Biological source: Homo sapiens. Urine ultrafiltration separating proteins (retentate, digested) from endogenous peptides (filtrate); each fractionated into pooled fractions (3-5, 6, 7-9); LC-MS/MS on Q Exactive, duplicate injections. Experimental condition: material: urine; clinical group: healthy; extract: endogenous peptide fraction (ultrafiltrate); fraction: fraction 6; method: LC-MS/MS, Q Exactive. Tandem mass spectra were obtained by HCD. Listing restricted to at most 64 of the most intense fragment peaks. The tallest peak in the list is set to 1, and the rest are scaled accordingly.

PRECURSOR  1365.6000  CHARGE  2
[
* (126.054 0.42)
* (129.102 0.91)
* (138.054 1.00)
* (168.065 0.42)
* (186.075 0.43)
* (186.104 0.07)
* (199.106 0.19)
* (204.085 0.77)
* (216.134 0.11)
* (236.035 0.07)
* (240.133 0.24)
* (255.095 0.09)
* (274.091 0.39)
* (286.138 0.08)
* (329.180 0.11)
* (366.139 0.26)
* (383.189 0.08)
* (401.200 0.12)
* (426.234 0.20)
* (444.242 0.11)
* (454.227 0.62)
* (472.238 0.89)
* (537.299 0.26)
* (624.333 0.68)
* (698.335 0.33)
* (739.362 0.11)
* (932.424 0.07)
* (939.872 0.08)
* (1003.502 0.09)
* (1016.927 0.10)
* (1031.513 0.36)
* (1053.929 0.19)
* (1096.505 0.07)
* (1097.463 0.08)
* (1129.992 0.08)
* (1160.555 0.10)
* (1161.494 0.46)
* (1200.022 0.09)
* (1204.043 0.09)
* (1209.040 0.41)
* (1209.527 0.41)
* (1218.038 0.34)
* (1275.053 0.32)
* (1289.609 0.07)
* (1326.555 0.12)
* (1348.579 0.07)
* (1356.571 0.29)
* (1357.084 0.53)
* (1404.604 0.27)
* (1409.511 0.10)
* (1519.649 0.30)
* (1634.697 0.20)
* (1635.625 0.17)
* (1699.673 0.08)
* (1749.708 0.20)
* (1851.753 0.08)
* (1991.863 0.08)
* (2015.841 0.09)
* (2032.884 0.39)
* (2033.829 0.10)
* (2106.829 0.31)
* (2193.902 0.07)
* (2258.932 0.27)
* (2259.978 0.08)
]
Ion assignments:
216.134 int. SK
255.095 b2-H2O
329.180 int. EKA
383.189 b3-H2O
401.200 b3
426.234 int. EKAP
444.242 a4
454.227 b4-H2O
472.238 b4
537.299 y4
624.333 y5
698.335 b6
739.362 y6
939.872 b16 2+
1016.927 y17 2+
1031.513 b9
1053.929 b18 2+
1096.505 y9
1097.463 b19 2+
1129.992 y19 2+
1160.555 b10
1161.494 b20 2+
1209.040 b21-H2O 2+
1209.527 b21-NH3 2+
1218.038 b21 2+
1275.053 b22 2+
1289.609 b11
1326.555 y11
1356.571 precursor-H2O 2+
1357.084 precursor-NH3 2+
1404.604 b12
1519.649 b13
1634.697 b14
1699.673 y14
1749.708 b15
1991.863 b17
2015.841 y17-NH3
2032.884 y17
2106.829 b18
2193.902 b19
2258.932 y19
Rank 1: [Acetyl]-TEKAPEPHVEEDDDDELDSKLNY
Confidence in the match: 0.99
Modifications: acetylation on the N-terminus
Formula: C115H172N28O49
Calculated mass: 2729.1828 Da
Intensity explained: 62%
Protein match: Rho GDP-dissociation inhibitor 2 (ARHGDIB, P52566)
Observed mass: 2729.185 Da
Residues the ladder does not order: T1-K3, P5-E6, P7-V9